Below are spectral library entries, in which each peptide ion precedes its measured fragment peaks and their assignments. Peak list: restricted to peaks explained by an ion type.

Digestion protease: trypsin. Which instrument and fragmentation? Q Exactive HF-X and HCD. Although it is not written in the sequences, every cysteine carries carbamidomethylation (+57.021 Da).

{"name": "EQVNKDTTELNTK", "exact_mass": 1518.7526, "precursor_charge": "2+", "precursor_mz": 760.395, "masses": [102.06, 129.10, 130.09, 147.11, 230.15, 240.10, 248.16, 258.11, 339.17, 345.18, 357.18, 362.21, 475.29, 582.31, 604.34, 631.84, 687.36, 695.87, 696.34, 751.39, 806.44, 903.45, 921.47, 1049.56, 1146.57, 1163.60, 1245.65, 1262.68], "heights": [5, 26, 6, 17, 7, 26, 36, 38, 8, 5, 6, 20, 15, 16, 5, 21, 8, 8, 17, 100, 14, 5, 31, 16, 4, 22, 4, 16], "label": ["a1+", "y1-H2O+", "y1-NH3+", "y1+", "y2-H2O+", "b2-H2O+", "y2+", "b2+", "b3-H2O+", "y3-NH3+", "b3+", "y3+", "y4+", "y10++", "y5+", "y11++", "y12-NH3++", "y12++", "b6-H2O+", "prec-H2O++", "y7+", "y8-H2O+", "y8+", "y9+", "y10-NH3+", "y10+", "y11-NH3+", "y11+"]}
Reliability: 99%

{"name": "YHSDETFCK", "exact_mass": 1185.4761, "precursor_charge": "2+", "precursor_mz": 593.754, "masses": [110.07, 120.08, 129.10, 130.09, 133.04, 136.08, 147.11, 225.10, 273.14, 289.14, 290.12, 301.13, 307.15, 388.16, 454.22, 503.21, 512.22, 555.27, 584.75, 684.31, 733.29, 799.33, 862.35, 880.37, 886.37, 1022.38], "heights": [29, 10, 27, 12, 15, 36, 20, 6, 25, 4, 5, 100, 38, 6, 10, 22, 70, 10, 19, 10, 6, 11, 7, 5, 84, 4], "label": ["Imm-H", "Imm-F", "y1-H2O+", "y1-NH3+", "Imm-C(cam)", "Imm-Y", "y1+", "internal-HS", "a2+", "y2-H2O+", "y2-NH3+", "b2+", "y2+", "b3+", "y3+", "y8-H2O++", "y8++", "y4+", "prec-H2O++", "y5+", "b6+", "y6+", "b7-H2O+", "b7+", "y7+", "b8-H2O+"]}
Reliability: 99%